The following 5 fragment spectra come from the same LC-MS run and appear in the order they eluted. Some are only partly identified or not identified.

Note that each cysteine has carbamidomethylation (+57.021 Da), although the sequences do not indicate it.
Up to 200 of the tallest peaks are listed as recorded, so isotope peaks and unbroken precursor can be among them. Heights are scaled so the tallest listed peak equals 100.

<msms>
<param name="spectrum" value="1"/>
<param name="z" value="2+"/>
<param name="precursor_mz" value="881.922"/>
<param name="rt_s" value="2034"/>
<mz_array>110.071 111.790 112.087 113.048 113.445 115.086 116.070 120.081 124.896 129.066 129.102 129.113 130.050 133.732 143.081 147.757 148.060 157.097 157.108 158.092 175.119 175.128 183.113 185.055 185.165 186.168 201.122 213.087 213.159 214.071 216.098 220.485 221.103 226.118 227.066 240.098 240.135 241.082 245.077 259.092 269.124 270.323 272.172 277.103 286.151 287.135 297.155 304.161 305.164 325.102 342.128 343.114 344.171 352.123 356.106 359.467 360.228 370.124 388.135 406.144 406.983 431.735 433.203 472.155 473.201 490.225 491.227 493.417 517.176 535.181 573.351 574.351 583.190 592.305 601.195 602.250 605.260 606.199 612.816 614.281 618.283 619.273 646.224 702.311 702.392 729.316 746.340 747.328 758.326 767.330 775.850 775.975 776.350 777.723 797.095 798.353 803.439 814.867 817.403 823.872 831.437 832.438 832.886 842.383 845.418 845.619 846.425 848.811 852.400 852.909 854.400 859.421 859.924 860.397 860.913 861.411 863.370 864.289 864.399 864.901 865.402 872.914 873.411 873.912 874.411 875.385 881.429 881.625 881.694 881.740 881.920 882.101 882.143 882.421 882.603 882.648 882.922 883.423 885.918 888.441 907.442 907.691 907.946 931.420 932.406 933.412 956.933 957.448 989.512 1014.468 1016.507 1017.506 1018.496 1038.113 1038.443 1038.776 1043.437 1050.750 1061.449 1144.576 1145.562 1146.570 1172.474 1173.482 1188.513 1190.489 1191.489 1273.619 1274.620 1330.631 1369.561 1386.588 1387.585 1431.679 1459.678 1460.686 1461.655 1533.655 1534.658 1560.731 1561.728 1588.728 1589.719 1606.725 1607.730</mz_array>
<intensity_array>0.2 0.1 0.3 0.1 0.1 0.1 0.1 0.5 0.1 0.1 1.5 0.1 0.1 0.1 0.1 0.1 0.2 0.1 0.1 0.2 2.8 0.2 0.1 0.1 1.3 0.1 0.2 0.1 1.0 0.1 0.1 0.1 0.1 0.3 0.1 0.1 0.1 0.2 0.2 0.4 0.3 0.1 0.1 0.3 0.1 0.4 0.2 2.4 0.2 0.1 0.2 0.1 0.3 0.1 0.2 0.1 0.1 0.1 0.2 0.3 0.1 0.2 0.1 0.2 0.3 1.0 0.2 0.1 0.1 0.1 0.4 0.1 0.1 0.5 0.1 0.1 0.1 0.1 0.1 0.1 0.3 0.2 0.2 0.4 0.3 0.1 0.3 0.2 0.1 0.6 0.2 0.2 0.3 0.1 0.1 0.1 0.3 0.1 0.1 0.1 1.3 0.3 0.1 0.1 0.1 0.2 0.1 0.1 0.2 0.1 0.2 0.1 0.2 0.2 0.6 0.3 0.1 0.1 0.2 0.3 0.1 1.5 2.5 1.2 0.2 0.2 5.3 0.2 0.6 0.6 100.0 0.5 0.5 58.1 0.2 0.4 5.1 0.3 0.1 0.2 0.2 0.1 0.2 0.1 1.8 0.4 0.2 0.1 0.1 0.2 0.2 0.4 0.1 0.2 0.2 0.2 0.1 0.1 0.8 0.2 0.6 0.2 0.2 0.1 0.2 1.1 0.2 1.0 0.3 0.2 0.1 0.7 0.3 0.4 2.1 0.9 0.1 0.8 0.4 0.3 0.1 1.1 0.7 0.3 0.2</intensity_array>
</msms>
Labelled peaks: 175.119 y(1) +R, 304.161 y(2) +E, 433.203 y(3) +E, 490.225 y(4) +G, 618.283 y(5) +Q, 746.340 y(6) +Q, 875.385 y(7) +Q[Deamidated], 932.406 y(8) +G, 1061.449 y(9) +E, 1190.489 y(10) +E, 702.311 y(12)^2 +GR, 775.850 y(13)^2 +F, 213.159 b(2) +VL, 360.228 b(3) +F, 573.351 b(5) +GR, 702.392 b(6) +E, 831.437 b(7) +E, 1017.506 b(9) +GQ[Deamidated], 1145.562 b(10) +Q, 1273.619 b(11) +Q, 1330.631 b(12) +G, 1459.678 b(13) +E, 1588.728 b(14) +E, 157.108 y(1)-18, 158.092 y(1)-17, 286.151 y(2)-18, 287.135 y(2)-17, 473.201 y(4)-17, 729.316 y(6)-17, 1043.437 y(9)-18, 1172.474 y(10)-18, 1386.588 y(12)-17, 1533.655 y(13)-17, 767.330 y(13)-17^2, 823.872 y(14)-17^2, 185.165 a(2), 803.439 a(7), 1431.679 a(13), 1560.731 a(14), 872.914 parent-18^2, 873.411 parent-17^2, 881.920 parent^2, 241.082 int EE-18, 259.092 int EE, 112.087 R-17 immonium, 120.081 F immonium, 129.113 R immonium, 186.168 a(2)+i, 305.164 y(2)+i, 491.227 y(4)+i, 574.351 b(5)+i, 776.350 y(13)^2+i, 832.438 b(7)+i, 873.912 parent-17^2+i, 874.411 parent-17^2+2i, 882.421 parent^2+i, 882.922 parent^2+2i, 883.423 parent^2+3i, 933.412 y(8)+i, 1146.570 b(10)+i, 1173.482 y(10)-18+i, 1191.489 y(10)+i, 1274.620 b(11)+i, 1387.585 y(12)-17+i, 1460.686 b(13)+i, 1534.658 y(13)-17+i, 1561.728 a(14)+i, 1589.719 b(14)+i
Assignment: VLFGREEGQ[Deamidated]QQGEER
Chance of being right: 0.50
Other possibilities: VLFGREEGQQ[Deamidated]QGEER (prob. 0.25); VLFGREEGQQQ[Deamidated]GEER (prob. 0.20)
Same sequence; the site is what is uncertain.

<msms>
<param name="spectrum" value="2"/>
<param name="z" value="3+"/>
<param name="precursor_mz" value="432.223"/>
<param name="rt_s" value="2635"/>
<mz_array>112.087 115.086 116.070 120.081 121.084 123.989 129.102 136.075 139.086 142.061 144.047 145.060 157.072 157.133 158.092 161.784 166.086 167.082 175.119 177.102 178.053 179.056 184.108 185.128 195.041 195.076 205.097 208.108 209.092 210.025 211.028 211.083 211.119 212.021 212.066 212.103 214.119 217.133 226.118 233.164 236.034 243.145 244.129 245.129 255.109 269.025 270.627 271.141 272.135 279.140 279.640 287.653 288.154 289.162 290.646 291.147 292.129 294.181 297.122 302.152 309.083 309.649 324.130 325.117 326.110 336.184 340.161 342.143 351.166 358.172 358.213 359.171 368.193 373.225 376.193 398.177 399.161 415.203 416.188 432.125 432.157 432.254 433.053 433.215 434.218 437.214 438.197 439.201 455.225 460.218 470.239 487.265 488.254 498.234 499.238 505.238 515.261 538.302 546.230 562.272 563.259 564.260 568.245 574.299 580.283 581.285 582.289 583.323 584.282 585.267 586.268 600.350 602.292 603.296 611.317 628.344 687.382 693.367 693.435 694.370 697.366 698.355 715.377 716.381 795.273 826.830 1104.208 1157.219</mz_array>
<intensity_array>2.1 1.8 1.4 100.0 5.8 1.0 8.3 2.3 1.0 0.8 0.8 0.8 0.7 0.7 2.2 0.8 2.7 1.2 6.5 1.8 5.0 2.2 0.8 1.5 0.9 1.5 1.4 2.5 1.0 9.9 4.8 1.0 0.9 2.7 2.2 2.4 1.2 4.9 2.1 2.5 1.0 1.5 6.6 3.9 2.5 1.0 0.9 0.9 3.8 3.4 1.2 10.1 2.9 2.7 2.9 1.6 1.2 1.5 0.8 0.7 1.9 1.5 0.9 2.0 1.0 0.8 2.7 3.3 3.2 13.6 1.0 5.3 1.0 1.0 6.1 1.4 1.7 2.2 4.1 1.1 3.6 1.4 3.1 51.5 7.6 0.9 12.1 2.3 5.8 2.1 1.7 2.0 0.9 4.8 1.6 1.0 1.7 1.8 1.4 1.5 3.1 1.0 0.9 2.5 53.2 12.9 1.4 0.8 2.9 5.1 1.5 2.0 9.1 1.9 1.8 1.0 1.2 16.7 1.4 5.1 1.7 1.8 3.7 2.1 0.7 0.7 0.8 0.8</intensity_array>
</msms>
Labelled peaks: 175.119 y(1) +R, 289.162 y(2) +N, 376.193 y(3) +S, 580.283 y(5) +FG, 290.646 y(5)^2, 693.367 y(6) +L, 243.145 b(2) +NK, 358.172 b(3) +N[Deamidated], 455.225 b(4) +P, 602.292 b(5) +F, 715.377 b(6) +L, 158.092 y(1)-17, 272.135 y(2)-17, 359.171 y(3)-17, 415.203 y(4)-18, 416.188 y(4)-17, 208.108 y(4)-18^2, 562.272 y(5)-18, 563.259 y(5)-17, 226.118 b(2)-17, 340.161 b(3)-18, 437.214 b(4)-18, 438.197 b(4)-17, 584.282 b(5)-18, 585.267 b(5)-17, 697.366 b(6)-18, 698.355 b(6)-17, 574.299 a(5), 687.382 a(6), 145.060 int GS, 177.102 int FG-28, 205.097 int FG, 217.133 int PF-28, 244.129 int KN[Deamidated], 245.129 int PF, 292.129 int FGS, 358.213 int PFL, 112.087 R-17 immonium, 120.081 F immonium, 121.084 F immonium+i, 291.147 y(5)^2+i, 439.201 b(4)-17+i, 564.260 y(5)-17+i, 581.285 y(5)+i, 582.289 y(5)+2i, 586.268 b(5)-17+i, 603.296 b(5)+i, 694.370 y(6)+i, 716.381 b(6)+i
Assignment: NKN[Deamidated]PFLFGSNR
Chance of being right: 0.65
Other possibilities: N[Deamidated]KNPFLFGSNR (prob. 0.35)
Same sequence; the site is what is uncertain.

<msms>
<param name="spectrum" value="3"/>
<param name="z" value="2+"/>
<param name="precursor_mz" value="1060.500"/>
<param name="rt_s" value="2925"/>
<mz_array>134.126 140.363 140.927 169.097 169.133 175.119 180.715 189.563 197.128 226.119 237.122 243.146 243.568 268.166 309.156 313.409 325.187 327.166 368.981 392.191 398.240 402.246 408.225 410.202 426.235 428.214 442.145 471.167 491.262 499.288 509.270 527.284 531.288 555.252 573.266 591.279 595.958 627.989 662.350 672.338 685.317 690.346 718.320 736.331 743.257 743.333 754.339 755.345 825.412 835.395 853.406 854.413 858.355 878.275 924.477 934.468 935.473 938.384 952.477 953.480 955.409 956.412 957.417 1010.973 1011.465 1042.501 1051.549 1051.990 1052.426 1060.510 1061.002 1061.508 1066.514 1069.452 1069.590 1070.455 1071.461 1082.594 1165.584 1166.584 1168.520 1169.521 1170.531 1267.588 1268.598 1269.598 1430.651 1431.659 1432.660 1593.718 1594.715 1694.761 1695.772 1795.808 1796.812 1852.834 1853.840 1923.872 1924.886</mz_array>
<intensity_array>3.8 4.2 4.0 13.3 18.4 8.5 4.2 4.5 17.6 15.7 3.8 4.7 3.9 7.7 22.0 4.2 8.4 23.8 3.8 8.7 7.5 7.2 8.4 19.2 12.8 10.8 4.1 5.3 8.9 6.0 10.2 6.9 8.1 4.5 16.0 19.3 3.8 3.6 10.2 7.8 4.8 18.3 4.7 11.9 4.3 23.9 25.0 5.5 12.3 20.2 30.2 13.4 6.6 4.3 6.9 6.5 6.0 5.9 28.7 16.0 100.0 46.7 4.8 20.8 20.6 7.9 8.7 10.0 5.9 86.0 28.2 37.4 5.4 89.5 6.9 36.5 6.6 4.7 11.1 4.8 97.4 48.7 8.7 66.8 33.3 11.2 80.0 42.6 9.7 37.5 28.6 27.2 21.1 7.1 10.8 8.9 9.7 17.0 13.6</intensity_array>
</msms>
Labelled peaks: 175.119 y(1) +R, 402.246 y(3) +NL, 531.288 y(4) +E, 743.333 y(6) +N[Ammonia-loss]D, 858.355 y(7) +D, 955.409 y(8) +P, 1069.452 y(9) +N, 1168.520 y(10) +V, 1267.588 y(11) +V, 1430.651 y(12) +Y, 1593.718 y(13) +Y, 1694.761 y(14) +T, 1795.808 y(15) +T, 1852.834 y(16) +G, 1923.872 y(17) +A, 1010.973 y(18)^2 +P, 197.128 b(2) +VP, 268.166 b(3) +A, 325.187 b(4) +G, 426.235 b(5) +T, 527.284 b(6) +T, 690.346 b(7) +Y, 853.406 b(8) +Y, 952.477 b(9) +V, 1051.549 b(10) +V, 1165.584 b(11) +N, 938.384 y(8)-17, 1052.426 y(9)-17, 408.225 b(5)-18, 509.270 b(6)-18, 672.338 b(7)-18, 835.395 b(8)-18, 934.468 b(9)-18, 169.133 a(2), 398.240 a(5), 499.288 a(6), 662.350 a(7), 825.412 a(8), 924.477 a(9), 1051.990 parent-17^2, 169.097 int PA, 226.119 int PAG, 327.166 int PAGT, 428.214 int PAGTT, 591.279 int PAGTTY, 854.413 b(8)+i, 935.473 b(9)-18+i, 953.480 b(9)+i, 956.412 y(8)+i, 957.417 y(8)+2i, 1070.455 y(9)+i, 1071.461 y(9)+2i, 1166.584 b(11)+i, 1169.521 y(10)+i, 1170.531 y(10)+2i, 1268.598 y(11)+i, 1269.598 y(11)+2i, 1431.659 y(12)+i, 1432.660 y(12)+2i, 1594.715 y(13)+i, 1695.772 y(14)+i, 1796.812 y(15)+i, 1853.840 y(16)+i, 1924.886 y(17)+i
Assignment: VPAGTTYYVVNPDN[Ammonia-loss]DENLR
Chance of being right: 0.75
Other possibilities: -

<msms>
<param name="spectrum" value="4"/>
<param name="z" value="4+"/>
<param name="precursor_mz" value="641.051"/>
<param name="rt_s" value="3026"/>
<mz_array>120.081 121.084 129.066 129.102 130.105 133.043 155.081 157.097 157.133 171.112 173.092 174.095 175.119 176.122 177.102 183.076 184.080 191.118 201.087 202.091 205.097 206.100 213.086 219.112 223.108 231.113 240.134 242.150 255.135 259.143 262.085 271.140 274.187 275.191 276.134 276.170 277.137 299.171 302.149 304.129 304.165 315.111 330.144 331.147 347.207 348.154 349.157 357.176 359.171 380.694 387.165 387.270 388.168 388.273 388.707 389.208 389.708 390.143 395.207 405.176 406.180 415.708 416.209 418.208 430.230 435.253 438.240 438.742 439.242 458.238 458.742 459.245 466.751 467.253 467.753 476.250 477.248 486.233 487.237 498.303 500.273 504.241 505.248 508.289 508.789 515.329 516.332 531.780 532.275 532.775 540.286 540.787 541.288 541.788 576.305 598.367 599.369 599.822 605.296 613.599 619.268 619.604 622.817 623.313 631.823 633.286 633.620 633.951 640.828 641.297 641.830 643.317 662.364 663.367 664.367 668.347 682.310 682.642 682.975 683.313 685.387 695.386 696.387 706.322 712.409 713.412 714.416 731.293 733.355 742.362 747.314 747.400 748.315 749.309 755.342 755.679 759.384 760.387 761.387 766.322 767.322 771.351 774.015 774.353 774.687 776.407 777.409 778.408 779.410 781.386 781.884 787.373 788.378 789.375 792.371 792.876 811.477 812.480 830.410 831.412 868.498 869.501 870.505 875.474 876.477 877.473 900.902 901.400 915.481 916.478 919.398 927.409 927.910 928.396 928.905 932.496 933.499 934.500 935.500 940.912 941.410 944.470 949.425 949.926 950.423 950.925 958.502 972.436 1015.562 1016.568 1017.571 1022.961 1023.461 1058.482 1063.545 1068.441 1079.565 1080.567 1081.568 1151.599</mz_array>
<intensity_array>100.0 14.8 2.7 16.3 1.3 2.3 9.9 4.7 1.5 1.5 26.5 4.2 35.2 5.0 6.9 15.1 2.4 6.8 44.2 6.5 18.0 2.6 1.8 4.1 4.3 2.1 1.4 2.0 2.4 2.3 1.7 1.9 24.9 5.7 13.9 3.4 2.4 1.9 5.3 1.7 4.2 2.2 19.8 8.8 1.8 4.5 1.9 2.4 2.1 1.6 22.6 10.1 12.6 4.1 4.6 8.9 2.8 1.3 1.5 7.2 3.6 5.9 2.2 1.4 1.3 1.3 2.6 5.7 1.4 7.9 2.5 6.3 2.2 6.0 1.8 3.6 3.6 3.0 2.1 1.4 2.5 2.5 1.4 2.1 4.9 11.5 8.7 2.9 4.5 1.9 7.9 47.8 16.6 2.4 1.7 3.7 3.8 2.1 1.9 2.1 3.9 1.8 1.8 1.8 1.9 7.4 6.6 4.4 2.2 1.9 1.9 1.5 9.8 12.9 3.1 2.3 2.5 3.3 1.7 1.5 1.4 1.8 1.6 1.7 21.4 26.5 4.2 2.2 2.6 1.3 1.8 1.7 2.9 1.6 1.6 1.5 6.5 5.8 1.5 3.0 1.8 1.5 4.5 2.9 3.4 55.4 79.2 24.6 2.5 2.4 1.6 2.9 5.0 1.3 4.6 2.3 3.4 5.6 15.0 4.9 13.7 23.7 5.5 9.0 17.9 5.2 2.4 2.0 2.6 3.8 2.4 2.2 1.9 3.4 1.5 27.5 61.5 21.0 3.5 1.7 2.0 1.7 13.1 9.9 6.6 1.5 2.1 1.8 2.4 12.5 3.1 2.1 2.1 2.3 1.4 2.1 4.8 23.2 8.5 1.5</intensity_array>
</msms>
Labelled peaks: 175.119 y(1) +R, 605.296 y(5), 733.355 y(6) +Q, 830.410 y(7) +P, 415.708 y(7)^2, 958.502 y(8) +K, 792.371 y(13)^2, 900.902 y(15)^2 +GC, 949.425 y(16)^2 +P, 633.286 y(16)^3, 1022.961 y(17)^2 +F, 682.310 y(17)^3, 1058.482 y(18)^2 +A, 774.015 y(20)^3 +GF, 129.066 b(2) +GA, 242.150 b(3) +I, 299.171 b(4) +G, 940.912 y(16)-17^2, 120.081 F immonium, 133.043 C(cam) immonium, 121.084 F immonium+i, 176.122 y(1)+i, 416.209 y(7)^2+i, 633.620 y(16)^3+i, 633.951 y(16)^3+2i, 682.642 y(17)^3+i, 682.975 y(17)^3+2i, 683.313 y(17)^3+3i, 774.353 y(20)^3+i, 774.687 y(20)^3+2i, 792.876 y(13)^2+i, 831.412 y(7)+i, 901.400 y(15)^2+i, 941.410 y(16)-17^2+i, 949.926 y(16)^2+i, 950.423 y(16)^2+2i, 950.925 y(16)^2+3i, 1023.461 y(17)^2+i
Assignment: GAIGFAFPGCPETFEKPQQQSSR plus a sodium ion in place of a proton (+21.982 Da), site not determined
Chance of being right: 0.75
Other possibilities: -

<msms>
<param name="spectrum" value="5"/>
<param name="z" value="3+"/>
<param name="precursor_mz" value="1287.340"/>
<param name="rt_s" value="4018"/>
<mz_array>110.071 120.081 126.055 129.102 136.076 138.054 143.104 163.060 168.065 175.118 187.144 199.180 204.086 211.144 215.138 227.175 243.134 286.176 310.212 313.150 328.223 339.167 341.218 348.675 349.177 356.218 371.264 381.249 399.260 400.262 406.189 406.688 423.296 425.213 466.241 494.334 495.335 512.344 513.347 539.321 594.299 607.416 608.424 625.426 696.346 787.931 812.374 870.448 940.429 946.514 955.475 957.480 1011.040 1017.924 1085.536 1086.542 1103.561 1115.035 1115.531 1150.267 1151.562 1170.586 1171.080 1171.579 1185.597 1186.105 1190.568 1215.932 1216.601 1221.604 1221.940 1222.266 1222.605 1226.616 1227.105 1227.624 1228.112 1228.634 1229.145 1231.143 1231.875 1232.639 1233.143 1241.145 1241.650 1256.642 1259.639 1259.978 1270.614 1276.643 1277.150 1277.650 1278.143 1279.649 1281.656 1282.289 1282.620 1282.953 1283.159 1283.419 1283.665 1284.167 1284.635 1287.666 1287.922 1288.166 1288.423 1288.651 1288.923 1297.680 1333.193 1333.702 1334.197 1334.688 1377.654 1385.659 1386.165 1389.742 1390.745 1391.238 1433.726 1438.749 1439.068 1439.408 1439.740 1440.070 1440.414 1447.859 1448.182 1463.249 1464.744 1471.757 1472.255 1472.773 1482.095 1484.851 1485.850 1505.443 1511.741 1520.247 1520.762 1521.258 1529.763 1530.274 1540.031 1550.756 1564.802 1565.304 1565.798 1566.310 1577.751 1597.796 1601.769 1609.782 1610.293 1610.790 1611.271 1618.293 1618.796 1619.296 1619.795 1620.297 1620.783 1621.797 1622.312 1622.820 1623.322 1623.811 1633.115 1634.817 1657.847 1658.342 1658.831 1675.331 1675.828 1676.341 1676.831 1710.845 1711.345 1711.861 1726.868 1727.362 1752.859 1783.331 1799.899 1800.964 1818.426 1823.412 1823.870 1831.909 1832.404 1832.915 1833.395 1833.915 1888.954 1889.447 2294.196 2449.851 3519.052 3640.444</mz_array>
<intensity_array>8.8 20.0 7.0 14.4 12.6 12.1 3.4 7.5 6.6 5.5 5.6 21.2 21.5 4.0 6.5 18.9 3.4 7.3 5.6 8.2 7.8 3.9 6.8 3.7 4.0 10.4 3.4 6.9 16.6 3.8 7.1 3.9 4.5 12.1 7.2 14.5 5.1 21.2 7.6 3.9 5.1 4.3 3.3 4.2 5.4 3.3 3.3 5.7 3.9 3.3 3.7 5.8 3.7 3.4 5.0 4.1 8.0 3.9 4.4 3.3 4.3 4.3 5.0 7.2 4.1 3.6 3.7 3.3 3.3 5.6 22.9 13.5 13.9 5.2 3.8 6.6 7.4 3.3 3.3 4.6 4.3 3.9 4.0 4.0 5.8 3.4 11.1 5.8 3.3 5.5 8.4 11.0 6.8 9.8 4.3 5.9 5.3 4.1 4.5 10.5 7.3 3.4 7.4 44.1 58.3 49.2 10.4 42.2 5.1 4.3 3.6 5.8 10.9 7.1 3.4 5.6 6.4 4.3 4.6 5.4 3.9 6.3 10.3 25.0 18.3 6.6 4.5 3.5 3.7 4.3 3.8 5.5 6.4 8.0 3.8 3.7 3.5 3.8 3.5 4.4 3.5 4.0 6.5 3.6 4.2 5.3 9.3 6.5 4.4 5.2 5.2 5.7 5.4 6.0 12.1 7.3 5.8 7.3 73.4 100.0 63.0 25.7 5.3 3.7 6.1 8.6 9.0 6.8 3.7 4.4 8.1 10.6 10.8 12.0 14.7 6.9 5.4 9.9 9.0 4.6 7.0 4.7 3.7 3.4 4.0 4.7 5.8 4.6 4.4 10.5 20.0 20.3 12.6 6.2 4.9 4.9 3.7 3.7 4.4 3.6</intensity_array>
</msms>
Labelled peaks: 175.118 y(1) +R, 466.241 y(4) +GFS, 594.299 y(5) +Q, 870.448 y(7) +YL, 957.480 y(8) +S, 1085.536 y(9) +Q, 1284.635 y(11) +AQ, 1601.769 y(14) +STE, 1520.247 y(26)^2, 1618.293 y(28)^2 +PV, 227.175 b(2) +LI, 328.223 b(3) +T, 512.344 b(5) +LA, 625.426 b(6) +I, 1609.782 y(28)-17^2, 310.212 b(3)-18, 423.296 b(4)-18, 494.334 b(5)-18, 607.416 b(6)-18, 199.180 a(2), 1281.656 parent-17^3, 286.176 int TLA, 381.249 int AIPV, 399.260 int ITLA, 425.213 int NK[Formyl]PG, 120.081 F immonium, 136.076 Y immonium, 400.262 int ITLA+i, 495.335 b(5)-18+i, 513.347 b(5)+i, 608.424 b(6)-18+i, 1086.542 y(9)+i, 1520.762 y(26)^2+i, 1521.258 y(26)^2+2i, 1610.293 y(28)-17^2+i, 1610.790 y(28)-17^2+2i
Assignment: LITLAIPVNK[Formyl]PGRFESFFLSSTEAQQSYLQGFSR
Chance of being right: 0.30
Other possibilities: -

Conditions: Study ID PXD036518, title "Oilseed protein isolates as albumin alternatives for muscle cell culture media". The study tests bulk oilseed protein isolates from rapeseed, cottonseed and soybean as cheap replacements for recombinant albumin in serum-free media for bovine muscle stem cells. The isolates were characterized by shotgun proteomics to relate their protein composition to their function in culture. Sample details: organism: Glycine max; material: soybean protein isolate; extract: alkaline extraction, acid precipitation, soluble at pH 7.2, ultrafiltration 3 kDa. Proteolysis: trypsin. Peptides were fragmented with HCD and the spectra were recorded on Orbitrap Exploris 480.